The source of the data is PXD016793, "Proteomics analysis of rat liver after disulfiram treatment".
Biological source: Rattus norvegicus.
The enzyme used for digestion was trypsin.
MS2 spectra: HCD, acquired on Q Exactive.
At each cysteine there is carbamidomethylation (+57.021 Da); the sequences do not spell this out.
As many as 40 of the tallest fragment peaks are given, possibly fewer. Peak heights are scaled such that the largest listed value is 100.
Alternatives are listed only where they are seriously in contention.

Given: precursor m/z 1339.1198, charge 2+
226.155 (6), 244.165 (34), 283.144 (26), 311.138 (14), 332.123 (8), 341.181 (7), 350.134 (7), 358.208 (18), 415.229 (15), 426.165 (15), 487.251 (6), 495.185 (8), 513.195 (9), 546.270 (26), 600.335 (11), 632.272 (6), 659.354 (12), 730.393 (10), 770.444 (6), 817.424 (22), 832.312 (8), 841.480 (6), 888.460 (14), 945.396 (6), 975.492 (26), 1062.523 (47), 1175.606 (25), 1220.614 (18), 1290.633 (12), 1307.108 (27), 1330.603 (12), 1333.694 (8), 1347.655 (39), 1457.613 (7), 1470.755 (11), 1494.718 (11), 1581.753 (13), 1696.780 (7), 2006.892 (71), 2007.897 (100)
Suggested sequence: SPWSMDENLM[Oxidation]HISYEAGILENPK
Posterior probability: 50%
Alternative assignments: SPWSM[Oxidation]DENLMHISYEAGILENPK - 40%
The fragments leave the site open.
Protein's organism: Rattus norvegicus
Ions assigned (top candidate): [(226.16, "y2-H2O+"), (244.17, "y2+"), (341.18, "y3-NH3+"), (358.21, "y3+"), (487.25, "y4+"), (600.34, "y5+"), (770.44, "y7+"), (841.48, "y8+"), (945.40, "b16-H2O++"), (1220.61, "y11+"), (1307.11, "precursor-CH4SO++"), (1330.60, "precursor-NH3++"), (1333.69, "y12+"), (1457.61, "b12+"), (1470.76, "y13+")]